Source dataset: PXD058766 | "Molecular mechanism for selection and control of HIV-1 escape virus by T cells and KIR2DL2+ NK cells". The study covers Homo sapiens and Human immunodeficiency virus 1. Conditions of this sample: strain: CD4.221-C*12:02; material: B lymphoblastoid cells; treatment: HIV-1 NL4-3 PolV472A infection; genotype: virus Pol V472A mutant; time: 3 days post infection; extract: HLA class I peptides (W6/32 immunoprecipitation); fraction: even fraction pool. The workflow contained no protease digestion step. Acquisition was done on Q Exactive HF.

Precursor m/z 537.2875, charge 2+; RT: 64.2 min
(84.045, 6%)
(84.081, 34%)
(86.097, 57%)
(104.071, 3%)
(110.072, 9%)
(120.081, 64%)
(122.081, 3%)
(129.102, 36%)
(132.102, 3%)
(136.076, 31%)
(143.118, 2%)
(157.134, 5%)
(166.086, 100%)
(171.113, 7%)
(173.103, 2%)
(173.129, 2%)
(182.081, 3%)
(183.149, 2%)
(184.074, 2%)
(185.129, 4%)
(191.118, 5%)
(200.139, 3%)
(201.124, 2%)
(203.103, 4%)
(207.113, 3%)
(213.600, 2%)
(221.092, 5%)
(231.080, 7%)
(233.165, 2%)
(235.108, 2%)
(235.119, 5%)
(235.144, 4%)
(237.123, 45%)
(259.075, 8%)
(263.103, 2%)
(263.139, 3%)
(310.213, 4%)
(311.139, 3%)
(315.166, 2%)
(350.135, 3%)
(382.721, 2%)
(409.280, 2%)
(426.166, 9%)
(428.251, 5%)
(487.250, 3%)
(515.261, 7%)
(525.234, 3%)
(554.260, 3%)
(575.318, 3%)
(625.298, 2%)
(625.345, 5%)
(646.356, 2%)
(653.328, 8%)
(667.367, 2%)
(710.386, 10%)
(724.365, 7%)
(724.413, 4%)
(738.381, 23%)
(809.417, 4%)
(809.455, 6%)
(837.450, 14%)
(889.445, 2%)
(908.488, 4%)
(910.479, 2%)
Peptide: LAKDFYVAF, 99%
Mods: none; Calculated mass: 1072.5593 Da; Precursor error: +1.0 ppm; Share of listed intensity explained: 72%; Cleavages seen: 6 of 8; Protein: DNA replication licensing factor MCM6 (MCM6, Q14566); Neutral mass: 1072.560 Da; Stretches of unproven order: L1-A2, K3-D4
Interpreted peaks: y1 = 166.086 | y2 = 237.123 | y7 = 889.445 | b2 = 185.129 | b4 = 428.251 | b5 = 575.318 | b6 = 738.381 | b7 = 837.450 | b8 = 908.488 | a2 = 157.134 | a6 = 710.386 | a7 = 809.455 | internal-VA-28 = 143.118 | internal-VA = 171.113 | internal-AK = 200.139 | internal-DF-28 = 235.108 | internal-YV-28 = 235.144 | internal-DF = 263.103 | internal-YV = 263.139 | internal-FY = 311.139 | internal-AKD = 315.166 | internal-DFY = 426.166 | internal-DFYV = 525.234 | internal-KDFY = 554.260 | imm(K-17) = 84.081 | imm(L/I) = 86.097 | imm(F) = 120.081 | imm(Y) = 136.076